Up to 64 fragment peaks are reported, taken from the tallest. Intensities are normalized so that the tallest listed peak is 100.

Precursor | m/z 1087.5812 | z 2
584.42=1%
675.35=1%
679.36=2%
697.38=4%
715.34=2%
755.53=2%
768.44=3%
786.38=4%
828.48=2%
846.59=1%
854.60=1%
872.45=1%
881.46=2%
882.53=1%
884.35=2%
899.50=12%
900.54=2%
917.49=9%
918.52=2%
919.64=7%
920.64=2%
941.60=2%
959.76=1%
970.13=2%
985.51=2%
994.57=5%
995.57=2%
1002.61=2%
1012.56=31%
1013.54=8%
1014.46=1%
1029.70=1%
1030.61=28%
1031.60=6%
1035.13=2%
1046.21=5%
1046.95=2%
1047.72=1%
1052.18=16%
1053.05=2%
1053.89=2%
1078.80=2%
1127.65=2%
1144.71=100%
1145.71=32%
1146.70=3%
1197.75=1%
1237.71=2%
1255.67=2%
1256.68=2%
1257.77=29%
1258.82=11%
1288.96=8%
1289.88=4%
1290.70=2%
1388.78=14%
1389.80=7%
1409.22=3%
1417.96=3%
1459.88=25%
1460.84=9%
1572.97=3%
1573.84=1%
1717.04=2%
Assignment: LASGEGSIAMLPQPFATATLAK 90%
Modified residues: none
Elemental formula: C97H160N24O30S
Precursor mass error: +1.2 ppm
Share of listed intensity explained: 79%
Backbone bonds with an ion: 6 of 21
Residues the ladder does not order: L1-S7, P12-Q13, P14-K22
Peak labels:
* 919.64 = y9
* 1144.71 = y11
* 1257.77 = y12
* 1388.78 = y13
* 1459.88 = y14
* 1572.97 = y15
* 715.34 = b8
* 786.38 = b9
* 917.49 = b10
* 1030.61 = b11
* 1255.67 = b13
* 697.38 = b8-H2O
* 768.44 = b9-H2O
* 899.50 = b10-H2O
* 1012.56 = b11-H2O
* 1237.71 = b13-H2O
* 1078.80 = parent-H2O^2
* 900.54 = b10-H2O iso1
* 918.52 = b10 iso1
* 920.64 = y9 iso1
* 1013.54 = b11-H2O iso1
* 1031.60 = b11 iso1
* 1145.71 = y11 iso1
* 1256.68 = b13 iso1
* 1258.82 = y12 iso1
* 1389.80 = y13 iso1
* 1460.84 = y14 iso1
* 1573.84 = y15 iso1

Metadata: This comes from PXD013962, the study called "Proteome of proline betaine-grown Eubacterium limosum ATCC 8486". Biological source: Eubacterium limosum. Sample details: strain: ATCC 8486; material: cells; medium: defined medium with 50 mM proline betaine; treatment: growth substrate proline betaine. Proteins were digested with trypsin. Acquired on Orbitrap Fusion. MS2 resolution: low (0.5 m/z tolerance).